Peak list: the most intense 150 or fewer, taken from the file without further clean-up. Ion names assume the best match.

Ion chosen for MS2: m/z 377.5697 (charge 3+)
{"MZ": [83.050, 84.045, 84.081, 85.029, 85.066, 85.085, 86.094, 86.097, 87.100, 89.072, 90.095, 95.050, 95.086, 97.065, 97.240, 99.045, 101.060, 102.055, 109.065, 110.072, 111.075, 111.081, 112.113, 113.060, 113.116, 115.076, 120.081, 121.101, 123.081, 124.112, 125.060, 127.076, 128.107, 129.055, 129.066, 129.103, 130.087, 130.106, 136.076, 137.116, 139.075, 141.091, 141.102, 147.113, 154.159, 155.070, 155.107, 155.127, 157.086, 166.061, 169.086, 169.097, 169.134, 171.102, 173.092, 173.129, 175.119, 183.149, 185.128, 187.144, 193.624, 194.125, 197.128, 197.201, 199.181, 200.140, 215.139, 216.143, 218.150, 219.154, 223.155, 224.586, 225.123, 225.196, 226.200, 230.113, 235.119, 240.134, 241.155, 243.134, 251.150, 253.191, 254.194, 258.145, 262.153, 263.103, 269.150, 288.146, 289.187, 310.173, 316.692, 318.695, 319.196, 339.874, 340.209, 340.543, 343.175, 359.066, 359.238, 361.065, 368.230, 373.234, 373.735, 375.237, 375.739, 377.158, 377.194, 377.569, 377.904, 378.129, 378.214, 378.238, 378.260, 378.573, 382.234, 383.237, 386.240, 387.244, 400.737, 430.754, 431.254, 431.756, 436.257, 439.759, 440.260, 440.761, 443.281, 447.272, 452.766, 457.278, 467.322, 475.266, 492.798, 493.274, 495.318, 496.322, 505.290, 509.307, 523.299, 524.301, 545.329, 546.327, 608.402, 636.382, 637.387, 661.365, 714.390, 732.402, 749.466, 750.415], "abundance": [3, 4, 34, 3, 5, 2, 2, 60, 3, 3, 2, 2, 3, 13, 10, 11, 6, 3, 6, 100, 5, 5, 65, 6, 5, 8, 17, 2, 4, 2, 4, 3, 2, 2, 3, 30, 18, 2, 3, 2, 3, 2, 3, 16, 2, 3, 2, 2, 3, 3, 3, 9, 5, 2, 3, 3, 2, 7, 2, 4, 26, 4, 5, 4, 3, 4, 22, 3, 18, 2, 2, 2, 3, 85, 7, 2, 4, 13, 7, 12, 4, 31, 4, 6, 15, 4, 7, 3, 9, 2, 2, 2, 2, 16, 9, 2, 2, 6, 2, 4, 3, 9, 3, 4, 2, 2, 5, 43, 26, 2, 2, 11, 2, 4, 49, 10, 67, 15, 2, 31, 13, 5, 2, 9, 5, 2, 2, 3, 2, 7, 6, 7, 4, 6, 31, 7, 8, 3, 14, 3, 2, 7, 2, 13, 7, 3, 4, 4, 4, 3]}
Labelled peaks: immonium H at 110.072; a2 at 225.196; y4 at 386.240; a1 at 112.113; immonium L/I at 86.097; b3 at 382.234; precursor+++ at 377.569; immonium K-NH3 at 84.081; b2 at 253.191; y8-H2O++ at 430.754; b4 at 495.318; y1-H2O at 129.103; precursor+++ M+1 at 377.904; y4++ at 193.624; LE-CO internal at 215.139; y2 at 218.150; y1-NH3 at 130.087; y1 at 147.113; y4 M+1 at 387.244; y5++ at 262.153; y5 at 523.299; y8-H2O++ M+1 at 431.254; PAA internal at 240.134; y6 at 636.382; LE internal at 243.134; precursor+++ M+2 at 378.238; b3 M+1 at 383.237; y3 at 289.187; PA internal at 169.097; b6++ at 373.234; y8++ at 439.759; b4 M+1 at 496.322; b8++ at 457.278; a2 M+1 at 226.200; y6 M+1 at 637.387; EIIH internal at 493.274; a4 at 467.322; a1 M+1 at 113.116; immonium H M+1 at 111.075; y8-H2O++ M+2 at 431.756; HPAA internal at 377.194; y8++ M+1 at 440.260; y7++ at 375.237; IH internal at 251.150; y4++ M+1 at 194.125; HP internal at 235.119; b2 M+1 at 254.194; y7 at 749.466; y2-H2O at 200.140; precursor+++ M+3 at 378.573; immonium E-H2O at 84.045; b9++ at 492.798; y5 M+1 at 524.301; immonium L/I M+1 at 87.100; LE-H2O internal at 225.123; LE-CO internal M+1 at 216.143; PA-CO internal at 141.102; y4-H2O at 368.230; b6++ M+1 at 373.735; immonium E at 102.055; b5 at 608.402; y2 M+1 at 219.154; y1-H2O M+1 at 130.106; immonium K-NH3 M+1 at 85.085; y6++ at 318.695; IH-CO internal at 223.155; y7++ M+1 at 375.739; y8++ M+2 at 440.761
Leading candidate: [Delta:H(2)C(2)]-LLEIIHPAAK (confidence 85%); else none of these (confidence 15%)
Mods: an acetaldehyde adduct on the N-terminus
Error: +1.2 ppm
Share of listed intensity explained: 76%
Backbone bonds with an ion: 8 of 9
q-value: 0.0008
Species: Drosophila melanogaster
Observed mass: 1129.687 Da

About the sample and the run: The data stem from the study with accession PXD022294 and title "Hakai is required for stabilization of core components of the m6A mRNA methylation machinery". This one is from Drosophila melanogaster. Sample details: strain: S2R+; material: cells; silac mix: Hakai knockdown (heavy) vs lacZ control knockdown (light), forward. The protease here was trypsin. The instrument in this experiment was Q Exactive Plus; ions were fragmented by HCD.